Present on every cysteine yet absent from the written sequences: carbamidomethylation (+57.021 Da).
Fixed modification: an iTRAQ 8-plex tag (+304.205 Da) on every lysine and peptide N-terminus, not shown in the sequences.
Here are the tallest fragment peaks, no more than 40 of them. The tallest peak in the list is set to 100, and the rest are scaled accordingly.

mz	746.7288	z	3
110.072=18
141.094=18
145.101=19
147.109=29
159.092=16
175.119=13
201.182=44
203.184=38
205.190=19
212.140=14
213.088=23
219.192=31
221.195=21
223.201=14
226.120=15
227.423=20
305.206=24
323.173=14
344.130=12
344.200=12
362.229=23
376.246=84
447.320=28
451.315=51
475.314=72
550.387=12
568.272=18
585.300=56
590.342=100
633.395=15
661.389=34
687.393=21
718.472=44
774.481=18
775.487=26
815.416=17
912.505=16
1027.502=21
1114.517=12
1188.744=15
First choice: GIDPPQVLSPDMVPPSER
Confidence: 0.99
Not ruled out: -
Modifications: only the fixed ones
Formula: C91[13C]7H160N25[15N]O31S
Mass error: -1.0 ppm
Matched intensity: 38%
Cleavages seen: 10 of 17
Observed mass: 2237.165 Da
Annotated peaks:
* 175.119 = y1
* 323.173 = PPQ internal
* 362.229 = b1
* 447.320 = a2
* 475.314 = b2
* 568.272 = y5-NH3
* 585.300 = y5
* 590.342 = b3
* 687.393 = b4
* 815.416 = y7
* 912.505 = b6
* 1027.502 = y9
* 1114.517 = y10

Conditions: Sample source (organism): Capra hircus. Sample details: strain: Anhui white goat; material: ovary; itraq mix: prepubertal and pubertal ovaries. For digestion, trypsin was used. The instrument in this experiment was Q Exactive HF.